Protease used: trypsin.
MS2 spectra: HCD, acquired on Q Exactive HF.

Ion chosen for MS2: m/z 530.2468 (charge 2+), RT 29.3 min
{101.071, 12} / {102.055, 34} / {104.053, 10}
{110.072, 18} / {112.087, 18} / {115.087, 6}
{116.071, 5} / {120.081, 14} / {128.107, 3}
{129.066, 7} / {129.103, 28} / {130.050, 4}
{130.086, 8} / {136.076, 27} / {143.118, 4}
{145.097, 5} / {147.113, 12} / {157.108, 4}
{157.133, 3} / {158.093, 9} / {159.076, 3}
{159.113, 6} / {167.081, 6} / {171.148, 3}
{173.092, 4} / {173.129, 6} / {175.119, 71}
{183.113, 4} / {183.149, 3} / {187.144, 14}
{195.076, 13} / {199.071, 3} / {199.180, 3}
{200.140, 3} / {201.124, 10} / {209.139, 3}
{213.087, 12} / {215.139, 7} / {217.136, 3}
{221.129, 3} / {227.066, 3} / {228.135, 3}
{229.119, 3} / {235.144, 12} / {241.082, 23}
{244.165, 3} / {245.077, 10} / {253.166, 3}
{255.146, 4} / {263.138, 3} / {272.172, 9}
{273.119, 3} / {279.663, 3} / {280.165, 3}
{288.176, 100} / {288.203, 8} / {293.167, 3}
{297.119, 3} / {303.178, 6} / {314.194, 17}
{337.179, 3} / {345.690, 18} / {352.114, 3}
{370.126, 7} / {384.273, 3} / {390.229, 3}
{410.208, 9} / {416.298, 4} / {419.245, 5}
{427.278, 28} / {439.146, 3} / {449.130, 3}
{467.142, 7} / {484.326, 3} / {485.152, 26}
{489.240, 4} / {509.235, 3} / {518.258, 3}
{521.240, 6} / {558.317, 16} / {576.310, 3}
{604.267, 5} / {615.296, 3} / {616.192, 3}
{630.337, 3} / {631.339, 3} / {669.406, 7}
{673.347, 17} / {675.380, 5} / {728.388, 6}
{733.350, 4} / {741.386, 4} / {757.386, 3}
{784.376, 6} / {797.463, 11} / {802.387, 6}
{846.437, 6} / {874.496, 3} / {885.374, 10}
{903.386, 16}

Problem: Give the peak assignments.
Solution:
175.119,y1 +R
288.176,y4(2+) +MLR
345.690,y5(2+) +D
410.208,y6(2+) +E
241.082,b2 +(-17.03)-QE
370.126,b3 +E
485.152,b4 +D
616.192,b5 +M
885.374,b7 +LR
157.108,y1-18
158.093,y1-17
314.194,y2-17
427.278,y3-17
558.317,y4-17
279.663,y4-17(2+)
673.347,y5-17
337.179,y5-17(2+)
802.387,y6-17
352.114,b3-18
467.142,b4-18
213.087,a2
521.240,parent-18(2+)
227.066,ED-18 internal
245.077,ED internal
101.071,Imm-Q
102.055,Imm-E
104.053,Imm-M
112.087,Imm-R-17

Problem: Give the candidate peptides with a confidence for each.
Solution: (-17.03)-QEEDMLRR (high)

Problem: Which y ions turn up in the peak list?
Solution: y1, y4, y5 and y6.

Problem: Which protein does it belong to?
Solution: Protein no-on-transient A (nonA, Q04047), residues 591 to 598 (not unique: other genes encoding it, 1).